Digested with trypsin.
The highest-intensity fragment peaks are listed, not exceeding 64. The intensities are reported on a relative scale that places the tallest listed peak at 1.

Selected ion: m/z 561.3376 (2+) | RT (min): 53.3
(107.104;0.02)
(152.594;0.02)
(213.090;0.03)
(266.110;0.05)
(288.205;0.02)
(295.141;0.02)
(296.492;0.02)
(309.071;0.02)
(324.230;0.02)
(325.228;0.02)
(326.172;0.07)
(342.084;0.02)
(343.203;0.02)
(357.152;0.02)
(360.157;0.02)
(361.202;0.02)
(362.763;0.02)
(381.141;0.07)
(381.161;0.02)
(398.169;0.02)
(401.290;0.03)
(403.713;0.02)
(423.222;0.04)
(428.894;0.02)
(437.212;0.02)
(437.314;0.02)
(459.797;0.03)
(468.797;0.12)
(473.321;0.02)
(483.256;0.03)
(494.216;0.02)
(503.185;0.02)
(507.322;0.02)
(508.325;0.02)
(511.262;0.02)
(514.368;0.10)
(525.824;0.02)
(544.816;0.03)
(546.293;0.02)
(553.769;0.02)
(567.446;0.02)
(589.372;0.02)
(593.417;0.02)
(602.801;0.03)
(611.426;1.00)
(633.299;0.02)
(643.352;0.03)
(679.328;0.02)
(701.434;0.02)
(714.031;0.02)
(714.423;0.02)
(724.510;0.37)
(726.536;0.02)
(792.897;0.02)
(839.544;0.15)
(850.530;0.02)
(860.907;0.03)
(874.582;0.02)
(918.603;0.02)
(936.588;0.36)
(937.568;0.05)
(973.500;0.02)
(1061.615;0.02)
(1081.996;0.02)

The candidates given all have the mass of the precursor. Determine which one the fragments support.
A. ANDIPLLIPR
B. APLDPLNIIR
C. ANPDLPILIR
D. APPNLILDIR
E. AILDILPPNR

Which one? C, ANPDLPILIR.

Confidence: very strong
Annotated peaks: 288.205 = y2, 401.290 = y3, 514.368 = y4, 611.426 = y5, 724.510 = y6, 362.763 = y6^2+, 839.544 = y7, 936.588 = y8, 468.797 = y8^2+, 525.824 = y9^2+, 398.169 = b4, 511.262 = b5, 459.797 = y8-18^2+, 266.110 = b3-17, 381.141 = b4-17, 494.216 = b5-17, 483.256 = a5, 213.090 = int(PD), 324.230 = int(LPI), 326.172 = int(PDL), 437.314 = int(LPIL)